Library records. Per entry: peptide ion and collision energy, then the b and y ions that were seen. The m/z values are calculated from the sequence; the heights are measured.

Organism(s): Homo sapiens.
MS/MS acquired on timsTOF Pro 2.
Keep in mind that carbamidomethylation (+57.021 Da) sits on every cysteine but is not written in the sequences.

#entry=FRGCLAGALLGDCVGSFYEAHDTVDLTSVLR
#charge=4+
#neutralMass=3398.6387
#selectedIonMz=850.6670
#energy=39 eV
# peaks
381.6894 999 = b7^2
387.2714 348 = y3
417.2080 319 = b8^2
473.7500 695 = b9^2
474.3035 174 = y4
521.2289 550 = b4
530.2921 145 = b10^2
558.8028 594 = b11^2
575.3511 333 = y5
628.3357 767 = y11^2
634.3130 956 = b5
688.4352 550 = y6
705.3501 854 = b6
728.3755 159 = y13^2
762.3716 145 = b7
833.4087 434 = b8
926.9574 594 = y16^2
946.4927 145 = b9
955.4681 782 = y17^2
1003.5782 492 = y9
1005.0024 753 = y18^2
1037.4797 145 = b19^2
1059.5768 319 = b10
1085.0177 536 = y19^2
1116.5983 594 = b11
1118.6052 550 = y10
1142.5311 753 = y20^2
1171.0419 333 = y21^2
1227.5839 970 = y22^2
1255.6641 463 = y11
1326.7012 405 = y12
1391.6559 174 = b13
1463.6786 536 = b27^2

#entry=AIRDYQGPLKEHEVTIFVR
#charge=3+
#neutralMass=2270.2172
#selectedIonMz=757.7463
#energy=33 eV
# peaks
421.2558 245 = y3
456.2565 184 = b4
500.7823 736 = y8^2
534.3398 88 = y4
565.3036 999 = y9^2
619.3198 96 = b5
629.3511 438 = y10^2
635.3875 614 = y5
636.3408 219 = b11^2
704.8702 438 = b12^2
734.4559 508 = y6
762.9303 508 = y13^2
769.3915 631 = b13^2
804.3999 105 = b7
863.4985 96 = y7
908.4912 307 = y15^2
1000.5574 561 = y8
1014.5367 88 = b9
1049.0601 403 = b18^2
1129.6000 210 = y9
1142.6317 307 = b10
1271.6743 228 = b11

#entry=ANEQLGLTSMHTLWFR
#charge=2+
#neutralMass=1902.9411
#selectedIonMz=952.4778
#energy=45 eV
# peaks
315.1299 92 = b3
322.1874 100 = y2
443.1885 584 = b4
508.2667 207 = y3
556.2725 423 = b5
613.2940 100 = b6
621.3508 207 = y4
722.3984 169 = y5
726.3781 246 = b7
827.4258 85 = b8
859.4573 169 = y6
990.4978 177 = y7
1077.5299 192 = y8
1178.5775 999 = y9
1182.5571 77 = b11
1291.6616 315 = y10
1348.6831 238 = y11
1396.6890 292 = b13
1461.7671 207 = y12

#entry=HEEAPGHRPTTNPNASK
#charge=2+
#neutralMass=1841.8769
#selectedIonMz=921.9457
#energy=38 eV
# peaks
267.1088 549 = b2
516.2776 250 = y5
1085.5698 674 = y10
1376.7029 674 = y13
1609.7466 999 = b15

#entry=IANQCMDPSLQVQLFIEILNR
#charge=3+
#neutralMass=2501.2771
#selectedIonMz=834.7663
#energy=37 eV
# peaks
289.1619 266 = y2
299.1714 276 = b3
402.2459 128 = y3
427.2299 446 = b4
452.7662 213 = y7^2
515.3300 680 = y4
573.3375 149 = y9^2
587.2606 691 = b5
622.8717 627 = y10^2
644.3726 999 = y5
718.3011 244 = b6
757.4567 521 = y6
833.3281 839 = b7
835.4854 128 = y14^2
904.5251 425 = y7
1017.4128 234 = b9
1017.6091 436 = y8
1130.4969 128 = b10
1145.6677 765 = y9
1159.5852 149 = y19^2
1244.7361 510 = y10
1258.5554 234 = b11
1357.6239 500 = b12

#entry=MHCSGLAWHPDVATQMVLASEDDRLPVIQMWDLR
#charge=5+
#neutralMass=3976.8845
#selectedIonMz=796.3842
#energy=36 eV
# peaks
269.1067 162 = b2
288.2030 945 = y2
429.1373 162 = b3
516.1694 310 = b4
573.1908 135 = b5
579.3104 526 = y9^2
589.3093 310 = y4
686.2749 554 = b6
696.3028 526 = b12^2
713.9030 999 = y11^2
720.3497 149 = y5
731.8214 688 = b13^2
771.4165 635 = y12^2
782.3452 594 = b14^2
828.9299 756 = y13^2
846.3745 513 = b15^2
848.4083 567 = y6
893.4512 432 = y14^2
911.8947 175 = b16^2
936.9673 675 = y15^2
961.4290 135 = b17^2
961.4924 891 = y7
972.4858 149 = y16^2
1029.0278 972 = y17^2
1053.4895 716 = b19^2
1078.5620 364 = y18^2
1080.4502 432 = b9
1144.0823 716 = y19^2
1270.6976 283 = y10
1391.5984 149 = b12

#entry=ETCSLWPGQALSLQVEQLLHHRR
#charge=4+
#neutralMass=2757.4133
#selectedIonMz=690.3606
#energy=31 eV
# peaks
391.1282 81 = b3
468.2790 395 = y3
478.1602 185 = b4
544.8073 97 = y8^2
591.2443 81 = b5
594.3414 411 = y9^2
658.3707 709 = y10^2
714.9128 346 = y11^2
758.4288 516 = y12^2
777.3236 500 = b6
814.9708 282 = y13^2
850.4894 999 = y14^2
914.5187 258 = y15^2
931.3978 234 = b8
943.0294 403 = y16^2
991.5558 475 = y17^2

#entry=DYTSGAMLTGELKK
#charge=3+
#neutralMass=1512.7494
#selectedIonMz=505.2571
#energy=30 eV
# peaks
275.2078 999 = y2
380.1452 360 = b3
388.2918 506 = y3
524.2970 639 = y10^2
574.3559 733 = y5
618.3369 320 = y12^2
675.4036 653 = y6
788.4876 626 = y7
919.5281 146 = y8
990.5652 333 = y9
1047.5867 613 = y10
1134.6188 333 = y11

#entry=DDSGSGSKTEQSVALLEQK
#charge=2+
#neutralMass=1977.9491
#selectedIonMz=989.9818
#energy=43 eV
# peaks
318.0932 999 = b3
404.2140 383 = y3
462.1467 450 = b5
517.2980 366 = y4
519.1682 383 = b6
606.2002 816 = b7
630.3821 416 = y5
701.4192 749 = y6
835.3428 383 = b9
887.5197 200 = y8
1092.4440 466 = b11
1245.6685 733 = y11
1278.5444 533 = b13
1349.5815 183 = b14
1575.7496 333 = b16

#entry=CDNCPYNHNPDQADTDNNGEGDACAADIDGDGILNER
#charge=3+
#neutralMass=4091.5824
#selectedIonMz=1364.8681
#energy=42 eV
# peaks
418.2045 670 = y3
531.2885 128 = y4
550.1384 595 = b4
701.3940 404 = y6
1166.4167 999 = b20^2
1254.0148 298 = y24^2
1287.6176 606 = y12
1353.5626 128 = y26^2
1367.9749 510 = b24^2
1403.4934 478 = b25^2
1439.0120 330 = b26^2
1515.5376 128 = b12
1589.7224 138 = y15

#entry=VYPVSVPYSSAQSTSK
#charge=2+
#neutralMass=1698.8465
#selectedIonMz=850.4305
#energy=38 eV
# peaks
360.1918 182 = b3
546.2922 472 = b5
550.2831 890 = y5
708.3522 400 = y7
795.3843 436 = y8
958.4476 182 = y9
1055.5004 418 = y10
1154.5688 381 = y11
1241.6008 999 = y12